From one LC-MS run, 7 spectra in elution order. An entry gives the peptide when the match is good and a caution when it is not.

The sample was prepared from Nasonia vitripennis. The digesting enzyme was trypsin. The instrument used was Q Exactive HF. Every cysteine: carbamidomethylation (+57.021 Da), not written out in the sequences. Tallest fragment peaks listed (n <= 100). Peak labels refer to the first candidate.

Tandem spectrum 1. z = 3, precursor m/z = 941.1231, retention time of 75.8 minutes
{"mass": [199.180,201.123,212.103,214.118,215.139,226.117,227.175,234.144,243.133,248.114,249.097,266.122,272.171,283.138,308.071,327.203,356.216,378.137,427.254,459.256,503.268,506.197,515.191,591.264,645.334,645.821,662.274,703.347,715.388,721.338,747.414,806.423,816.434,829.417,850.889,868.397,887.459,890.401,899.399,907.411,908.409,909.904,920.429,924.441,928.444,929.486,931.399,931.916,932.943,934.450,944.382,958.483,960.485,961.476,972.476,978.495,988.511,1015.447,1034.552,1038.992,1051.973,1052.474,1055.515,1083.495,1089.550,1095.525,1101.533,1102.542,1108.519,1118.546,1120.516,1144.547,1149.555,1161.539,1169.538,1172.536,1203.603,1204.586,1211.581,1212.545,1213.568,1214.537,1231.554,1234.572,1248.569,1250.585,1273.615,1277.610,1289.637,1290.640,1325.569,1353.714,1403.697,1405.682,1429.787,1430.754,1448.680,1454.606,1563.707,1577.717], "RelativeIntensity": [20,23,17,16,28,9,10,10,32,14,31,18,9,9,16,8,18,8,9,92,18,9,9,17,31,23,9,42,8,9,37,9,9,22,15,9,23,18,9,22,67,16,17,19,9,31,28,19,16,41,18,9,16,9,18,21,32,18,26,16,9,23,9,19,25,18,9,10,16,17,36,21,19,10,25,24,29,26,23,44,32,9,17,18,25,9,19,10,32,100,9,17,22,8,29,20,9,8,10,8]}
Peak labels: 234.144 -> y2 +SK | 459.256 -> y4 +PQ | 960.485 -> y8 | 1120.516 -> y9 +C | 1248.569 -> y10 +Q | 1448.680 -> y12 +SI | 1563.707 -> y13 +D | 850.889 -> y14^2+ +H | 1277.610 -> y22^2+ | 266.122 -> b2 +QH | 907.411 -> b8 | 1231.554 -> y10-NH3 | 1204.586 -> y21-NH3^2+ | 248.114 -> b2-H2O | 249.097 -> b2-NH3 | 378.137 -> b3-NH3 | 506.197 -> b4-NH3 | 890.401 -> b8-NH3 | 1102.542 -> b10-NH3 | 721.338 -> b13-NH3^2+ | 1051.973 -> b18-NH3^2+ | 1108.519 -> b19-NH3^2+ | 1172.536 -> b20-NH3^2+ | 934.450 -> parent-H2O^3+ | 427.254 -> internal-VIDV | 908.409 -> b8 isotope | 1052.474 -> b18-NH3^2+ isotope
ID: QHEQGVIDVLHDSIQCMELQPQSK selected as M+2
Assignment confidence: very likely
Other candidates: n/a
PTMs: only the fixed ones
Molecular formula: C118H191N35O41S2

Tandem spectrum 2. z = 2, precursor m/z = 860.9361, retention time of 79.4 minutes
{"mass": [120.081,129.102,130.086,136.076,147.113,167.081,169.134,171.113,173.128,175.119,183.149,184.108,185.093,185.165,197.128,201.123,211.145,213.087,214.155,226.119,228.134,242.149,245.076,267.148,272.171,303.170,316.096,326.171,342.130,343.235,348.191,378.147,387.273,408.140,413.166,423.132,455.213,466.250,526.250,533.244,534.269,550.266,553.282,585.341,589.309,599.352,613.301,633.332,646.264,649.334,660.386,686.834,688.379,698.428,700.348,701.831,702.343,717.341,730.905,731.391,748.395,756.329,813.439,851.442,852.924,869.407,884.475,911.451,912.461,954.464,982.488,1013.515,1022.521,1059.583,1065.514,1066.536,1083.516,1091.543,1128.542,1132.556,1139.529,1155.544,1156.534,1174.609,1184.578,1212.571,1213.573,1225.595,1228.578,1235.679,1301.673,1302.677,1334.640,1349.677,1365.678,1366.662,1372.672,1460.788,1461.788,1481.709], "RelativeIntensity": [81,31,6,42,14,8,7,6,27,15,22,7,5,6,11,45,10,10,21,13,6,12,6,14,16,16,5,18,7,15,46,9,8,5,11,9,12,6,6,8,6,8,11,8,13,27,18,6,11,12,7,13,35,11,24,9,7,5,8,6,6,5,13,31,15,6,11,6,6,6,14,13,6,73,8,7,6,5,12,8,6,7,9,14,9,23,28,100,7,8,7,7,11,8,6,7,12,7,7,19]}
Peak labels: 175.119 -> y1 +R | 272.171 -> y2 +P | 466.250 -> y4 +GH | 553.282 -> y5 +S | 700.348 -> y6 +F | 813.439 -> y7 +I | 884.475 -> y8 +A | 1013.515 -> y9 +E | 1128.542 -> y10 +D | 1225.595 -> y11 +P | 613.301 -> y11^2+ | 1372.672 -> y12 +F | 686.834 -> y12^2+ | 201.123 -> b2 +SL | 348.191 -> b3 +F | 173.128 -> a2 | 342.130 -> internal-PDE | 413.166 -> internal-PDEA | 526.250 -> internal-PDEAI | 120.081 -> F immonium
ID: SLFFPDEAIFSGHPR selected as M+1
Assignment confidence: near certain
Other candidates: n/a
PTMs: none
Molecular formula: C81H114N20O22

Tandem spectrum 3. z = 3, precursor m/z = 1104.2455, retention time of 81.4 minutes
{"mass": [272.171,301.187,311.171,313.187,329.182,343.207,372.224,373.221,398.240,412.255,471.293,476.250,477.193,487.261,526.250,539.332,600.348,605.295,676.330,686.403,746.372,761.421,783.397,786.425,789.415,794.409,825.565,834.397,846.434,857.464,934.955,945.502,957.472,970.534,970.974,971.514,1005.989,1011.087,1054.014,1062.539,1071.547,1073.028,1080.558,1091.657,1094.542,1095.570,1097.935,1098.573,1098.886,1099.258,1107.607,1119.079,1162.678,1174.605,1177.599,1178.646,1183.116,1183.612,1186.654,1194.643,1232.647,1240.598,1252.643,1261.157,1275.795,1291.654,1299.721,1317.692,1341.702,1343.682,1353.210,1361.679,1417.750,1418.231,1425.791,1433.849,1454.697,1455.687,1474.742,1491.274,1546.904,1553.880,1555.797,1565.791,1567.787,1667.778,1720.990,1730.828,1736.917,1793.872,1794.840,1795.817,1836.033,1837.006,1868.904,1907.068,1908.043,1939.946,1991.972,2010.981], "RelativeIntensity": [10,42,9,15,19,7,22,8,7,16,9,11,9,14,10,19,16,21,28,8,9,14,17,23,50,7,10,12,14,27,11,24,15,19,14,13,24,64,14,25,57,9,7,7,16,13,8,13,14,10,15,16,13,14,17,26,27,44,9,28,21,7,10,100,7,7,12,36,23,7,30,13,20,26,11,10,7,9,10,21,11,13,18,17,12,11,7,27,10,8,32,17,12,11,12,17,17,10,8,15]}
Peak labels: 272.171 -> y2 +PR | 373.221 -> y3 +T | 487.261 -> y4 +N | 600.348 -> y5 +I | 786.425 -> y6 +W | 857.464 -> y7 +A | 970.534 -> y8 +L | 1107.607 -> y9 +H | 1194.643 -> y10 +S | 1341.702 -> y11 +F | 1565.791 -> y13 +SH | 783.397 -> y13^2+ | 1868.904 -> y16 +STD | 934.955 -> y16^2+ | 1939.946 -> y17 +A | 2010.981 -> y18 +A | 1005.989 -> y18^2+ | 1062.539 -> y19^2+ +I | 1119.079 -> y20^2+ +L | 1183.116 -> y21^2+ +Q | 1232.647 -> y22^2+ +V | 1261.157 -> y23^2+ +G | 1317.692 -> y24^2+ +I | 1353.210 -> y25^2+ +A | 1417.750 -> y26^2+ +E | 1491.274 -> y27^2+ +F | 1555.797 -> y28^2+ +E | 329.182 -> b3 +AKE | 476.250 -> b4 +F | 605.295 -> b5 +E | 676.330 -> b6 +A | 789.415 -> b7 +I | 846.434 -> b8 +G | 945.502 -> b9 +V | 1186.654 -> b11 +QL | 1299.721 -> b12 +I | 1177.599 -> y10-NH3 | 1054.014 -> y19-NH3^2+ | 1174.605 -> y21-NH3^2+ | 1252.643 -> y23-NH3^2+ | 311.171 -> b3-H2O | 301.187 -> a3 | 761.421 -> a7 | 398.240 -> internal-IGVQ | 1183.612 -> y21^2+ isotope
ID: AKEFEAIGVQLIAASTDSHFSHLAWINTPR selected as M+1
Assignment confidence: near certain
Other candidates: n/a
PTMs: none
Molecular formula: C150H229N41O44

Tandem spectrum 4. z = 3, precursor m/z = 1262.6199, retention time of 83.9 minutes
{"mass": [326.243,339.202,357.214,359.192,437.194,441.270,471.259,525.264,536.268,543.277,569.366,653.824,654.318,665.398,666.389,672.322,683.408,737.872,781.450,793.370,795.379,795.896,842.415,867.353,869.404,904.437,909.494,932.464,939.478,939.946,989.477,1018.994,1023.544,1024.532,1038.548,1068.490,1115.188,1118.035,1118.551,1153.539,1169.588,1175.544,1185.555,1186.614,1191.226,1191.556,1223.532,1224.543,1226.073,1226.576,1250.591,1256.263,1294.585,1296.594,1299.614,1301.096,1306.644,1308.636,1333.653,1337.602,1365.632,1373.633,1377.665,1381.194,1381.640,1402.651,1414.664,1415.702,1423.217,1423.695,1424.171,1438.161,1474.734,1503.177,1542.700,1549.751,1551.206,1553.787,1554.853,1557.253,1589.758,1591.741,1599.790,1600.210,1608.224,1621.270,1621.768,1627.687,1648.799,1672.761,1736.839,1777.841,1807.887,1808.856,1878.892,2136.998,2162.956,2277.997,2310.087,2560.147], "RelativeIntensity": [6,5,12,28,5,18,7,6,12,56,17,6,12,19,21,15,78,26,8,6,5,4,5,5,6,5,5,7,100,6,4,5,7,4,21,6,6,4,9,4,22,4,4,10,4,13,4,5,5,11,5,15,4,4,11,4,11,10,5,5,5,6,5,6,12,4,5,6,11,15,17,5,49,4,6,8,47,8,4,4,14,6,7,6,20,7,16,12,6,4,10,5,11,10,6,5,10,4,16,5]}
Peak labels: 359.192 -> y3 +PDK | 543.277 -> y5 +PS | 672.322 -> y6 +E | 842.415 -> y8 +GI | 939.478 -> y9 +P | 1038.548 -> y10 +V | 1169.588 -> y11 +M | 1306.644 -> y12 +H | 653.824 -> y12^2+ | 1377.665 -> y13 +A | 1474.734 -> y14 +P | 737.872 -> y14^2+ | 1589.758 -> y15 +D | 795.379 -> y15^2+ | 1736.839 -> y16 +F | 1807.887 -> y17 +A | 904.437 -> y17^2+ | 1878.892 -> y18 +A | 939.946 -> y18^2+ | 1068.490 -> y20^2+ +EQ | 1118.035 -> y21^2+ +V | 1175.544 -> y22^2+ +D | 1226.073 -> y23^2+ +T | 1299.614 -> y24^2+ +F | 1438.161 -> y26^2+ +NY | 1551.206 -> y28^2+ +PE | 1608.224 -> y29^2+ +N | 1191.226 -> y32^3+ +LDK | 326.243 -> b3 +LVL | 441.270 -> b4 +D | 569.366 -> b5 +K | 683.408 -> b6 +N | 909.494 -> b8 +PE | 1023.544 -> b9 +N | 1186.614 -> b10 +Y | 1333.653 -> b11 +F | 1549.751 -> b13 +TD | 1648.799 -> b14 +V | 1777.841 -> b15 +E | 2310.087 -> b20 | 1373.633 -> b24^2+ | 1621.270 -> b29^2+ | 525.264 -> y5-H2O | 654.318 -> y6-H2O | 1542.700 -> y28-NH3^2+ | 665.398 -> b6-H2O | 666.389 -> b6-NH3 | 1414.664 -> b25-NH3^2+ | 1256.263 -> parent-NH3^3+ | 357.214 -> internal-LDK | 437.194 -> internal-PAHM | 1191.556 -> y32^3+ isotope | 1226.576 -> y23^2+ isotope | 1621.768 -> b29^2+ isotope
ID: LVLDKNPENYFTDVEQAAFDPAHMVPGIEPSPDK selected as M+2
Assignment confidence: near certain
Other candidates: n/a
PTMs: none
Molecular formula: C170H255N41O55S

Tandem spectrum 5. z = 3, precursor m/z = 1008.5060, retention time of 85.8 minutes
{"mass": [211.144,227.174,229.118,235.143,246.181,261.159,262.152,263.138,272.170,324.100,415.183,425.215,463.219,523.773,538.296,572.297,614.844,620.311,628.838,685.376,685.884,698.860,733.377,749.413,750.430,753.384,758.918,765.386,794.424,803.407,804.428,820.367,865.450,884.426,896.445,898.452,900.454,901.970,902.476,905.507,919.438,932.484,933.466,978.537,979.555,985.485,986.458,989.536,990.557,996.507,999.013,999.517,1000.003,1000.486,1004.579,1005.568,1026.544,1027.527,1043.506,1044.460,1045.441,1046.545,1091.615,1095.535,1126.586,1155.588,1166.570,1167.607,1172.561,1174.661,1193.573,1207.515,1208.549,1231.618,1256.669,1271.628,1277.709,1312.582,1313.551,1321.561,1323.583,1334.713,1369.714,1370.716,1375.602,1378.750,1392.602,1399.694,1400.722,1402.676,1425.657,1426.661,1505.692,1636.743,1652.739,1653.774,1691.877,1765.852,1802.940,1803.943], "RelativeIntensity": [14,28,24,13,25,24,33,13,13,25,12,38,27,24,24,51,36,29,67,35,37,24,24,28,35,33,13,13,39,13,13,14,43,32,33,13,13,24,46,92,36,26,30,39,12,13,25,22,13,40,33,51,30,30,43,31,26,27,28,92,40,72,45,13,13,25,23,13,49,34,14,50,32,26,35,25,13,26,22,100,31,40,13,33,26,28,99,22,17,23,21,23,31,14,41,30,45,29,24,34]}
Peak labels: 262.152 -> y2 +SR | 425.215 -> y3 +Y | 538.296 -> y4 +L | 753.384 -> y6 +SQ | 884.426 -> y7 +M | 1044.460 -> y8 +C | 1207.515 -> y9 +Y | 1321.561 -> y10 +N | 1392.602 -> y11 +A | 1505.692 -> y12 +L | 1652.739 -> y13 +F | 1765.852 -> y14 +L | 211.144 -> b2 +LP | 804.428 -> b8 | 932.484 -> b9 +Q | 1046.545 -> b10 +N | 523.773 -> b10^2+ | 572.297 -> b11^2+ +P | 1256.669 -> b12 +I | 628.838 -> b12^2+ | 685.376 -> b13^2+ +L | 758.918 -> b14^2+ +F | 989.536 -> b18^2+ | 1375.602 -> y11-NH3 | 1271.628 -> y22-H2O^2+ | 1126.586 -> b11-NH3 | 685.884 -> b13^2+ isotope
ID: LPNHIAASQNPILFLANYCMSQLYSR selected as M+2
Assignment confidence: near certain
Other candidates: n/a
PTMs: only the fixed ones
Molecular formula: C135H209N37O38S2

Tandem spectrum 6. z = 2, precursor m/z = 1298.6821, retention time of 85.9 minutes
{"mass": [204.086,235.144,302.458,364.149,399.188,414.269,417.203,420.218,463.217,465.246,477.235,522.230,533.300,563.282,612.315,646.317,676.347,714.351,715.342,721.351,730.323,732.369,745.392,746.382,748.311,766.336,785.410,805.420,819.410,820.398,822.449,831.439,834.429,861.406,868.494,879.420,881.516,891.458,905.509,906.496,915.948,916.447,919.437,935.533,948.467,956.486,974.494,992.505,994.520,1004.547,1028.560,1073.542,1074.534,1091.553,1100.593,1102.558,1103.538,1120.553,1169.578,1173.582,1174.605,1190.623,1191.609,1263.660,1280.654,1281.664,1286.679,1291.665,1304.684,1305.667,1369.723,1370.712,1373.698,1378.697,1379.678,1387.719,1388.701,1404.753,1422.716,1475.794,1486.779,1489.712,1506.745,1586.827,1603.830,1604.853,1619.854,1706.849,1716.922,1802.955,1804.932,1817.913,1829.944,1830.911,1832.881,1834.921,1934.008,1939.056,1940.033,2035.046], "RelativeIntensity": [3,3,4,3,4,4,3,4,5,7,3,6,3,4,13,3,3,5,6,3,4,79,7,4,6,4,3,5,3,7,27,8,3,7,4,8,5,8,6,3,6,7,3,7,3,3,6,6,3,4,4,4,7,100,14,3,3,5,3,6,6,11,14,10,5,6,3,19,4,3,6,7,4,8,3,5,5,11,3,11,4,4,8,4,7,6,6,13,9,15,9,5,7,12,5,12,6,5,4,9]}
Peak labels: 522.230 -> y4 | 732.369 -> y6 +PL | 831.439 -> y7 +V | 1091.553 -> y9 +PY | 1190.623 -> y10 +V | 1291.665 -> y11 +T | 1404.753 -> y12 +I | 1475.794 -> y13 +A | 1716.922 -> y15 +LQ | 766.336 -> b8 | 879.420 -> b9 +I | 992.505 -> b10 +L | 1120.553 -> b11 +Q | 1191.609 -> b12 +A | 1304.684 -> b13 +I | 715.342 -> y6-NH3 | 1073.542 -> y9-H2O | 1074.534 -> y9-NH3 | 1586.827 -> y14-NH3 | 861.406 -> b9-H2O | 974.494 -> b10-H2O | 1102.558 -> b11-H2O | 1103.538 -> b11-NH3 | 1173.582 -> b12-H2O | 1286.679 -> b13-H2O | 1387.719 -> b14-H2O | 1388.701 -> b14-NH3 | 1486.779 -> b15-H2O
ID: TAQGSSSFILQAITVPYVPLNTCK selected as M+1
Assignment confidence: near certain
Other candidates: n/a
PTMs: only the fixed ones
Molecular formula: C116H187N29O36S

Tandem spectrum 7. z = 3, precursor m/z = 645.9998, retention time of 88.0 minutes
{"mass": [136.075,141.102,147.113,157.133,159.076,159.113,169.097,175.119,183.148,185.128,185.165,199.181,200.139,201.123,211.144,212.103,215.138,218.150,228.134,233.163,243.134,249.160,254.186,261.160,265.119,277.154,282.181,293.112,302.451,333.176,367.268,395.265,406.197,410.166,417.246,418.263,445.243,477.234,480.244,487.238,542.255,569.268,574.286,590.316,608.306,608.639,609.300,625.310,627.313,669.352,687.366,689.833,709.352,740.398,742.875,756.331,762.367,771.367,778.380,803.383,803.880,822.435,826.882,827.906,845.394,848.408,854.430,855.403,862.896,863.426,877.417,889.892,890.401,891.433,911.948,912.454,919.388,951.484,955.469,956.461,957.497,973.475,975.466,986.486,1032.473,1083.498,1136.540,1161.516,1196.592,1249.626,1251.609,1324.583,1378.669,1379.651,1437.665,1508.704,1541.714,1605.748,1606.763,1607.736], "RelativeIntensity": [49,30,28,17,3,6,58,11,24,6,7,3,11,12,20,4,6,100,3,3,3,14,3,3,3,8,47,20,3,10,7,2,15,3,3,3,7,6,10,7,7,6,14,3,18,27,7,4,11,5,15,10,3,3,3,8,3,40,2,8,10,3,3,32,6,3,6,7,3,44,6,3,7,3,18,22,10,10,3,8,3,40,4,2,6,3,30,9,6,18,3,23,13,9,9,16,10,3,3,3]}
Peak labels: no ion series assigned
ID: no reliable match